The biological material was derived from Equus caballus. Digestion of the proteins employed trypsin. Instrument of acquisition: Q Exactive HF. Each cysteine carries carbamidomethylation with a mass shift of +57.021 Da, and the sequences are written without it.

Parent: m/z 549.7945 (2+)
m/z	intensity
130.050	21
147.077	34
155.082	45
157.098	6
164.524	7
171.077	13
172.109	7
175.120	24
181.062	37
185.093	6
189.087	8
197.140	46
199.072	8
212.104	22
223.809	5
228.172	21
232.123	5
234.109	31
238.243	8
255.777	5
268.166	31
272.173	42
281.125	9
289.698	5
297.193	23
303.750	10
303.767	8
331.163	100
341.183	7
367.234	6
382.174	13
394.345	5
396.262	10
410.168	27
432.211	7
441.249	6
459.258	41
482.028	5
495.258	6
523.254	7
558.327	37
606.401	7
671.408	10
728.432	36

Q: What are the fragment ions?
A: y1 = 147.08 | y2 = 234.11 | y3 = 331.16 | y4 = 459.26 | y5 = 558.33 | y6 = 671.41 | y7 = 728.43 | y1-NH3 = 130.05 | y4-H2O = 441.25 | b2-H2O = 199.07 | b5-H2O = 410.17 | b6-H2O = 523.25 | a2 = 189.09 | int GP = 155.08 | int PS-CO = 157.10 | int PS = 185.09 | int GPG = 212.10 | int VK = 228.17 | int PGL = 268.17 | int PGLV = 367.23

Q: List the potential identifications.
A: ESGPGLVKPSQ (0.99)

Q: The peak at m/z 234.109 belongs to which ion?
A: For m/z 234.109, the assignment is y2: the last 2 residues (SQ), charge 1+.